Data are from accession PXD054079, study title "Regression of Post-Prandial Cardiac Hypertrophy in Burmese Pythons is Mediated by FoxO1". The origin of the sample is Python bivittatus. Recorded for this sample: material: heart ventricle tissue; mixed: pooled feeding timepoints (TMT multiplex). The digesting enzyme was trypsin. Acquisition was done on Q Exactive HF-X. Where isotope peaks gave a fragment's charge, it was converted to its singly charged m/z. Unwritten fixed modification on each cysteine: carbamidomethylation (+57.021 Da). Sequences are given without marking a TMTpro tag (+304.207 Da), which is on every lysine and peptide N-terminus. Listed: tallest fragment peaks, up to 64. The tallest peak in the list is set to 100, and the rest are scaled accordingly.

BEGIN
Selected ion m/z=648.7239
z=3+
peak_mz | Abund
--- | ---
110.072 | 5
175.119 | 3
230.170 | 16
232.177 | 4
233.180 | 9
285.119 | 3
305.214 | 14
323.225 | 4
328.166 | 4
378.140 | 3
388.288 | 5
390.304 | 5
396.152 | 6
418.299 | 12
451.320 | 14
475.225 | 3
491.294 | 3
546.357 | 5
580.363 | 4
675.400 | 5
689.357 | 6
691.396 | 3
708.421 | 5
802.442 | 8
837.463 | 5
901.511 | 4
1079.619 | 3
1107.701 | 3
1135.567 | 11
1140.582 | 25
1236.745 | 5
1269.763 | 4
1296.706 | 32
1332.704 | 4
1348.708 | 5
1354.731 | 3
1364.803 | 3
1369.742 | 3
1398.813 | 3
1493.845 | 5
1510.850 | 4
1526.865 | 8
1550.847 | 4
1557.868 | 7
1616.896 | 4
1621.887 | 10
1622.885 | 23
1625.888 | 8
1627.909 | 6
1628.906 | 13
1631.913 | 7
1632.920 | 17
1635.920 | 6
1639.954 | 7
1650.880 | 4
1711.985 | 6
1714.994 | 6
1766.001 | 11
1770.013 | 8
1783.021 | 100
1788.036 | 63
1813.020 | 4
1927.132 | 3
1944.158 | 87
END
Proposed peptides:
- IQEKEQEK [90%]
Modifications: only the fixed ones | Formula: C67[13C]21H149N15[15N]6O26 | Calculated monoisotopic mass: 1943.1509 Da | From protein: Required for excision 1-B domain-containing protein (REX1BD, A0A9F5INV1) | Residues: 84-91 | Taxon: Python bivittatus | Precursor neutral mass: 1943.150 Da | Residues the ladder does not order: none
What each peak is: 451.320 = y1, 580.363 = y2, 708.421 = y3, 837.463 = y4, 1269.763 = y5, 1398.813 = y6, 1526.865 = y7, 418.299 = b1, 546.357 = b2, 675.400 = b3, 1107.701 = b4, 1236.745 = b5, 1364.803 = b6, 1493.845 = b7, 691.396 = y3-NH3, 390.304 = a1, 1944.158 = prec, 305.214 = tag ion